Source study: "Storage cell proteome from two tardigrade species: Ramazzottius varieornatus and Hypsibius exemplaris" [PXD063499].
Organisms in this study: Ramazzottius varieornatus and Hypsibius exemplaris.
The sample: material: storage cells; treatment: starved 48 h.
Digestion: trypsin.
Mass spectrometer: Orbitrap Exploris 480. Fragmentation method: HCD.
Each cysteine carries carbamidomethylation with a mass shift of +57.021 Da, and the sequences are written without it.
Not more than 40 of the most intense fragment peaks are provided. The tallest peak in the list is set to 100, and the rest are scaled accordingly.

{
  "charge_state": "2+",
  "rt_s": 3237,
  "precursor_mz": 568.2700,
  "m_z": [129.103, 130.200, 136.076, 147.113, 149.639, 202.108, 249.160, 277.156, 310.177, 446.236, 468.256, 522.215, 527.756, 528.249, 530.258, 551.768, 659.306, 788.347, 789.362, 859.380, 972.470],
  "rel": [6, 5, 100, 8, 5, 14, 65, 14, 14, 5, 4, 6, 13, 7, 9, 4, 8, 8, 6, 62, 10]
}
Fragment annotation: 147.113 y1 | 310.177 y2 | 530.258 y4 | 659.306 y5 | 788.347 y6 | 859.380 y7 | 972.470 y8 | 277.156 b2 | 129.103 y1-H2O | 249.160 a2 | 136.076 Y immonium
Candidate sequences: {"YLAEEGYYK": "secure, 99%"}
PTMs: none; Molecular formula: C54H74N10O17; Calculated monoisotopic mass: 1134.5233 Da; Precursor error: +1.9 ppm; Intensity explained: 81%; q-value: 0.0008; Order not fixed by the main ion series: G6-Y7